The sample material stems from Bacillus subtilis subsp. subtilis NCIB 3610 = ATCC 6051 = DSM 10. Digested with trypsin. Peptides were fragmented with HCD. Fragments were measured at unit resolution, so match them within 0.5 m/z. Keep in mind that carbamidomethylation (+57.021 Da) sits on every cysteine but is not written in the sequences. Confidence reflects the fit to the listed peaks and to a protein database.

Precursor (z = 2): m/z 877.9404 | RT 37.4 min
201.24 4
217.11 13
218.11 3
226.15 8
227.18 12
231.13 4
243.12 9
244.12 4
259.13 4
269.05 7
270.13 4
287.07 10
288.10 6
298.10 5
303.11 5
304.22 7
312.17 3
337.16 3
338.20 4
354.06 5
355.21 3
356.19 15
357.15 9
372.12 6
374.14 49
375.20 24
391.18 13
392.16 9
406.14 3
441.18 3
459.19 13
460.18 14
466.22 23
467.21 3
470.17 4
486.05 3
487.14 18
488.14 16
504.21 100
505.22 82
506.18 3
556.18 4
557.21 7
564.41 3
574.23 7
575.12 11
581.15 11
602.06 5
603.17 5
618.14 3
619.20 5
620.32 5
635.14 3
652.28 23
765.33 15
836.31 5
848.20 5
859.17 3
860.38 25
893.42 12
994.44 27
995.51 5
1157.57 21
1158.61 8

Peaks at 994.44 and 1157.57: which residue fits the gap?
The peaks are 163.13 apart, matching tyrosine (Y) with residue mass 163.06.

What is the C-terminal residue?
R, arginine.

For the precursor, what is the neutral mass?
1753.866 Da = 2 × (m/z − 1.00728).

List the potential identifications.
LLENQYTQIADYQR (99%)

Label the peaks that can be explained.
303.11 → y2
466.22 → y3
581.15 → y4
652.28 → y5
765.33 → y6
893.42 → y7
994.44 → y8
1157.57 → y9
227.18 → b2
356.19 → b3
470.17 → b4
338.20 → b3-H2O
467.21 → y3 M+1
995.51 → y8 M+1
1158.61 → y9 M+1

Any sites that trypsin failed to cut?
Count: 0.

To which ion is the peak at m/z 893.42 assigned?
The signal at m/z 893.42 corresponds to y7, namely the last 7 residues (QIADYQR), charge 1+.

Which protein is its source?
Gluconokinase (gntK, P12011), residues 494 to 507.